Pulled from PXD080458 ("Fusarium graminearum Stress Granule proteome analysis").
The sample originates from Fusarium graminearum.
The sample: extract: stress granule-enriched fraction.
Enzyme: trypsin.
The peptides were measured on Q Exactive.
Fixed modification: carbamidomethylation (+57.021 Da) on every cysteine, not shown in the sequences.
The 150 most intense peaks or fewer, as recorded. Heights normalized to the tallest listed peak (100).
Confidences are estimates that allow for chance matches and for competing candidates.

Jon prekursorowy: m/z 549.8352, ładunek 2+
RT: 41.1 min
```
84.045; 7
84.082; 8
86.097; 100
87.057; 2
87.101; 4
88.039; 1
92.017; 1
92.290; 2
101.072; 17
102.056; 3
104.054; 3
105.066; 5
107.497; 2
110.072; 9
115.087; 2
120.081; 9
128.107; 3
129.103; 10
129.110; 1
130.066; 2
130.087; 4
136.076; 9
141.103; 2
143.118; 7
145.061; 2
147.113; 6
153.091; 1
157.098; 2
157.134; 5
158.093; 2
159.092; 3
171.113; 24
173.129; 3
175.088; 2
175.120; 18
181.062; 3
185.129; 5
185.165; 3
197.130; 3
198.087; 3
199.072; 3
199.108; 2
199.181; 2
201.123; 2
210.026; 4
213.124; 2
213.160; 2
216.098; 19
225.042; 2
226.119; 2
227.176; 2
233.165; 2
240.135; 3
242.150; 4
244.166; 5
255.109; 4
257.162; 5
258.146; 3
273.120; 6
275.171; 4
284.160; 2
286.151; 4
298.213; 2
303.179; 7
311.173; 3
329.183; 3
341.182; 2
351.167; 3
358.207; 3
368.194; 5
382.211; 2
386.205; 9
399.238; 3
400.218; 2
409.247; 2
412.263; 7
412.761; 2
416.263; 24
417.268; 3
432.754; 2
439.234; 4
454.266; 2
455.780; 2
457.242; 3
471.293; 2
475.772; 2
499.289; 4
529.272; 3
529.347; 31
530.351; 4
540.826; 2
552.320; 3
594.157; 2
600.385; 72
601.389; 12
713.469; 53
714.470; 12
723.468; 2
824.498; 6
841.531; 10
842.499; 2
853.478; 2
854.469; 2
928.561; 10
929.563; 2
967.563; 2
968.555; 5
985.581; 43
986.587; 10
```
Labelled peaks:
m/z 175.120: y1 +R
m/z 303.179: y2 +Q
m/z 416.263: y3 +L
m/z 529.347: y4 +I
m/z 600.385: y5 +A
m/z 713.469: y6 +L
m/z 841.531: y7 +Q
m/z 928.561: y8 +S
m/z 985.581: y9 +G
m/z 171.113: b2 +IG
m/z 258.146: b3 +S
m/z 386.205: b4 +Q
m/z 499.289: b5 +L
m/z 158.093: y1-NH3
m/z 286.151: y2-NH3
m/z 399.238: y3-NH3
m/z 824.498: y7-NH3
m/z 455.780: y8-H2O++
m/z 967.563: y9-H2O
m/z 968.555: y9-NH3
m/z 240.135: b3-H2O
m/z 368.194: b4-H2O
m/z 552.320: b6-H2O
m/z 143.118: a2
m/z 358.207: a4
m/z 471.293: a5
m/z 540.826: precursor-H2O++
m/z 145.061: int. GS
m/z 157.134: int. LA-CO
m/z 185.129: int. LA
m/z 198.087: int. SQ-H2O
m/z 199.181: int. IL-CO
m/z 216.098: int. SQ
m/z 227.176: int. IL
m/z 242.150: int. QL
m/z 255.109: int. GSQ-H2O
m/z 273.120: int. GSQ
m/z 298.213: int. LAI
m/z 311.173: int. SQL-H2O
m/z 329.183: int. SQL
m/z 400.218: int. SQLA
m/z 84.045: imm. Q-NH3
m/z 86.097: imm. L/I
m/z 101.072: imm. Q
m/z 87.101: imm. L/I isotope
m/z 417.268: y3 isotope
m/z 530.351: y4 isotope
m/z 601.389: y5 isotope
m/z 714.470: y6 isotope
m/z 929.563: y8 isotope
m/z 986.587: y9 isotope
Peptide candidates:
1) IGSQLAILQR (confidence 99%)
Modifications: none; Elemental formula: C48H87N15O14; Monoisotopic mass: 1097.6557 Da; Mass error: +0.1 ppm; Intensity explained: 76%; Organism: Gibberella zeae; Observed mass: 1097.656 Da; Order taken from the database: none